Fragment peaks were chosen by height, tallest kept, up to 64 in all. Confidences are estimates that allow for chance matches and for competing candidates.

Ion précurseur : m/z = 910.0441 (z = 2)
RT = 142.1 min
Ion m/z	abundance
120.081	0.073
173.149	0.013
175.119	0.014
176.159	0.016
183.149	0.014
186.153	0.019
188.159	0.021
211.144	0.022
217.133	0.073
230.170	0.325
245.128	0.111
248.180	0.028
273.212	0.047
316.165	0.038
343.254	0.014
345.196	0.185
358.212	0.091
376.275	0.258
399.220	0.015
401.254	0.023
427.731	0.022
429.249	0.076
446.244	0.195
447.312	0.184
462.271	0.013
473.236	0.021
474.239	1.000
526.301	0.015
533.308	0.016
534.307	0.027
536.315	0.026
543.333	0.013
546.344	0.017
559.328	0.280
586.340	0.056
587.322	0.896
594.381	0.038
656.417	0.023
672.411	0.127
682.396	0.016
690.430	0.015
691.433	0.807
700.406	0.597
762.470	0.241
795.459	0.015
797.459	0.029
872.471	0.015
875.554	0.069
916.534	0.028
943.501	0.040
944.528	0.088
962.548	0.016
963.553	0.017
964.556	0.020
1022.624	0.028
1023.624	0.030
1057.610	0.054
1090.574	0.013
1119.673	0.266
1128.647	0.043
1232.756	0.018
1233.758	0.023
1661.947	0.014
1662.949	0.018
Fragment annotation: y1 +K(tmt) (376.275); y2 +A (447.312); y3 +F (594.381); y4 +P (691.433); y5 +A (762.470); y6 +L (875.554); y7 +F (1022.624); y8 +P (1119.673); y9 +I (1232.756); b1 +(tmt)-D (345.196); b2 +E (474.239); b3 +I (587.322); b4 +I (700.406); b5 +P (797.459); b6 +F (944.528); b7 +L (1057.610); b8 +A (1128.647); b4-H2O (682.396); a2 (446.244); a3 (559.328); a4 (672.411); a6 (916.534); internal IP-CO (183.149); internal IP (211.144); internal PF-CO (217.133); internal PF (245.128); internal APF (316.165); internal IPF (358.212); internal PFLA (429.249); internal PFLAP (526.301); immonium F (120.081); tag ion (230.170); y7 13C (1023.624); y9 13C (1233.758)
Assignment: (tmt)-DEIIPFLAPFAK(tmt)
Confidence in the match: firm, 99%
Mods: a TMT 6/10/11-plex tag on the N-terminus and a TMT 6/10/11-plex tag on K12; Molecular formula: C83[13C]8H141N15[15N]2O21; Error: +2.2 ppm; Explained intensity: 91%; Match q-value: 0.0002; Observed mass: 1818.074 Da; Residues the ladder does not order: none

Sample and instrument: The sample under study is from Drosophila melanogaster. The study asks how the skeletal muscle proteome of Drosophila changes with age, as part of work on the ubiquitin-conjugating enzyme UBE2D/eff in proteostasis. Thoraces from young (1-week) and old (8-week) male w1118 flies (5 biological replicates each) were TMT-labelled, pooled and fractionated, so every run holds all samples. Sample conditions: run type: fraction series; strain: w1118; material: thorax (skeletal muscle), male; mixed conditions: age 1 week and 8 weeks; fraction: 8. The sample was digested using trypsin. Note that the data were acquired on Orbitrap Fusion with HCD fragmentation.